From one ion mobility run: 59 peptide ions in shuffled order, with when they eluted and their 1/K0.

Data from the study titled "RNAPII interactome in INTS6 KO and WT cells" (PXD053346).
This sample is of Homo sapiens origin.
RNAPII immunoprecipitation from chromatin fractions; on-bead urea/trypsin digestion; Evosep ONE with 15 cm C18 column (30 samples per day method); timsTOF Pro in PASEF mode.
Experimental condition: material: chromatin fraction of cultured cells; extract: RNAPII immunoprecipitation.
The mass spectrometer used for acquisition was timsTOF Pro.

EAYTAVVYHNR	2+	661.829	14.1	0.962
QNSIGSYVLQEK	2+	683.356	22.4	0.951
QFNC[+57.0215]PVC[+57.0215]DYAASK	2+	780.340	18.8	0.981
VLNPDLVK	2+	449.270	18.4	0.774
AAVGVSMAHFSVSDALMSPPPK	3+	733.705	31.9	1.009
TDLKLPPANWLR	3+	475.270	30.3	0.735
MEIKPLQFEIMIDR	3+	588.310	36.4	0.862
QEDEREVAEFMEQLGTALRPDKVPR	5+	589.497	39.5	0.859
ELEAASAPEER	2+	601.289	11.5	0.876
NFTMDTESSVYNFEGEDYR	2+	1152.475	30.4	1.184
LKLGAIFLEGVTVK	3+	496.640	35.4	0.776
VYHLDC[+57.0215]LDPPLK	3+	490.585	24.9	0.804
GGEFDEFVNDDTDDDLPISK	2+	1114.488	32.3	1.203
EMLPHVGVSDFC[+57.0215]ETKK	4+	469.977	21.7	0.802
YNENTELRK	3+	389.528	7.5	0.687
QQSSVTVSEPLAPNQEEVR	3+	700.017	20.6	0.943
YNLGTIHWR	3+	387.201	24.1	0.722
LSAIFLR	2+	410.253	27.6	0.762
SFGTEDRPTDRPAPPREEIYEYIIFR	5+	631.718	31.0	0.924
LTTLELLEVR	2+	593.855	34.6	0.885
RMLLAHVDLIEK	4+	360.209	23.1	0.725
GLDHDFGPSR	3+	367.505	13.2	0.708
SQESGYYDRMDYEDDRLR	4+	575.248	17.9	0.821
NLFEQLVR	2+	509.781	32.5	0.823
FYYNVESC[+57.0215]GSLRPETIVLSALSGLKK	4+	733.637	41.7	0.966
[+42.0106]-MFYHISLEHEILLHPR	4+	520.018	34.7	0.783
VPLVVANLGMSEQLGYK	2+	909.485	35.3	1.090
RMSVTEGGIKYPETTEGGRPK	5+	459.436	13.8	0.787
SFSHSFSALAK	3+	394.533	17.9	0.764
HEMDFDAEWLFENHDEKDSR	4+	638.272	29.9	0.863
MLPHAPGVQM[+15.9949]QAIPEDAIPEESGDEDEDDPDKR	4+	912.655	23.7	1.006
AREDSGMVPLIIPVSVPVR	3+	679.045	37.8	0.835
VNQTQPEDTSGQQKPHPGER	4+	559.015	6.4	0.830
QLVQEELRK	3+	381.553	12.1	0.696
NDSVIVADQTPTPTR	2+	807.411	17.4	0.988
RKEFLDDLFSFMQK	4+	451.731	39.2	0.728
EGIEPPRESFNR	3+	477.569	15.7	0.767
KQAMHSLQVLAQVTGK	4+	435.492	21.4	0.742
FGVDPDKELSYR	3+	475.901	21.2	0.761
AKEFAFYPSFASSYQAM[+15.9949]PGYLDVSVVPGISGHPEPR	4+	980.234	37.5	1.104
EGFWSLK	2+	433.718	28.5	0.751
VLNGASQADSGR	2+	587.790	7.7	0.859
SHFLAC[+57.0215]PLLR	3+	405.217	24.1	0.717
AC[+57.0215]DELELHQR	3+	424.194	12.3	0.718
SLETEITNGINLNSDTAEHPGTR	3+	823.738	28.4	0.974
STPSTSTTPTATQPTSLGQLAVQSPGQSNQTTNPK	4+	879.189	24.4	1.040
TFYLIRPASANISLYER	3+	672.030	31.5	0.861
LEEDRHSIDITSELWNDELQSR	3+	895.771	30.8	0.953
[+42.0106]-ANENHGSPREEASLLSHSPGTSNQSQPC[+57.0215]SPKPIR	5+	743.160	16.4	0.953
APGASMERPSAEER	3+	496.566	9.1	0.768
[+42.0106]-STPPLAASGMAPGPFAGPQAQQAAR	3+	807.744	34.3	0.954
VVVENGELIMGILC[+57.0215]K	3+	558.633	39.2	0.834
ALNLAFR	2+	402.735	24.6	0.724
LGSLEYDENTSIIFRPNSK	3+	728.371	28.2	0.946
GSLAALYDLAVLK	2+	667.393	41.4	0.995
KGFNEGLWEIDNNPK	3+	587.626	25.3	0.858
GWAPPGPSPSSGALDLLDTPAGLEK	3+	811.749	39.0	0.957
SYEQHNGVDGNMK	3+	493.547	7.9	0.724
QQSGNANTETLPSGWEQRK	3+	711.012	16.6	0.883